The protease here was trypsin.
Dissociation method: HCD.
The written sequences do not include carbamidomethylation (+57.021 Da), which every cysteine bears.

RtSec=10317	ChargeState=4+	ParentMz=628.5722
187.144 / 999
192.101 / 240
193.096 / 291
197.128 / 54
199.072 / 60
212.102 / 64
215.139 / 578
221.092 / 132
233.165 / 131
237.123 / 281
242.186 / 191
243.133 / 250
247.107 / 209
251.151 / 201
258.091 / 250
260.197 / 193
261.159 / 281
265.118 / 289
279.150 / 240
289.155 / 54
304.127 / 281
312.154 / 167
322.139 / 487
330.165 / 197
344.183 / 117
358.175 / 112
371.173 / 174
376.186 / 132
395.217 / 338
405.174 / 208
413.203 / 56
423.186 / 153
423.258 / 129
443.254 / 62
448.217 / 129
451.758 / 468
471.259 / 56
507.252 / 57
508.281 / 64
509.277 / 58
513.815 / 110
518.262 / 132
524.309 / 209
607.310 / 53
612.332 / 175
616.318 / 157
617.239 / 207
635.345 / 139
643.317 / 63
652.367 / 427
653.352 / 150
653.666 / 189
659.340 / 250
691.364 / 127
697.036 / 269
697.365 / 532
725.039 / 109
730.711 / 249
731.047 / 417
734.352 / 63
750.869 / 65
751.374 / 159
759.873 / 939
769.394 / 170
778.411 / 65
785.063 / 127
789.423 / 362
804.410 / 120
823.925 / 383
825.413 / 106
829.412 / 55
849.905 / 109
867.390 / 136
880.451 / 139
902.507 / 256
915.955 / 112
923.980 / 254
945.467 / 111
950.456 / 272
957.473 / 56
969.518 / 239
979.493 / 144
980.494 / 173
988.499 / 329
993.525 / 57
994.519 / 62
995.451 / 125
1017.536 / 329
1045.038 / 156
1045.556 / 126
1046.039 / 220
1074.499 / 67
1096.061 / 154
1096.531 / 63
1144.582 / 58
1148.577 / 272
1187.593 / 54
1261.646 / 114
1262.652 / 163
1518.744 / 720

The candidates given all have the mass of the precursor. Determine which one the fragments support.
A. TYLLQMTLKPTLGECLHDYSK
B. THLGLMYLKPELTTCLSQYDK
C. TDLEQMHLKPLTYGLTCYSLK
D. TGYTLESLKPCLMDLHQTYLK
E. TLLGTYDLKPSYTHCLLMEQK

D: TGYTLESLKPCLMDLHQTYLK. Count of matched b and y ions: 1 for A, 2 for B, 4 for C, 28 for D and 1 for E.

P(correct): 99%
Fragment matches:
- 260.197: y2
- 423.258: y3
- 524.309: y4
- 652.367: y5
- 789.423: y6
- 395.217: y6^2
- 902.507: y7
- 451.758: y7^2
- 1017.536: y8
- 509.277: y8^2
- 1148.577: y9
- 1261.646: y10
- 1518.744: y12
- 759.873: y12^2
- 823.925: y13^2
- 880.451: y14^2
- 923.980: y15^2
- 616.318: y15^3
- 988.499: y16^2
- 659.340: y16^3
- 1045.038: y17^2
- 697.036: y17^3
- 730.711: y18^3
- 785.063: y19^3
- 322.139: b3
- 423.186: b4
- 993.525: b9
- 751.374: b19^3
- 242.186: y2-18
- 635.345: y5-17
- 750.869: y12-18^2
- 979.493: y16-18^2
- 304.127: b3-18
- 405.174: b4-18
- 518.262: b5-18
- 187.144: internal TL-28
- 193.096: internal GY-28
- 197.128: internal TL-18
- 215.139: internal TL
- 221.092: internal GY
- 237.123: internal YT-28
- 243.133: internal LE
- 247.107: internal YT-18
- 251.151: internal LH
- 258.091: internal PC
- 265.118: internal YT
- 312.154: internal LES-18
- 330.165: internal LES
- 344.183: internal TLE
- 371.173: internal PCL
- 617.239: internal PCLMD
- 697.365: y17^3 M+1
- 731.047: y18^3 M+1
- 1262.652: y10 M+1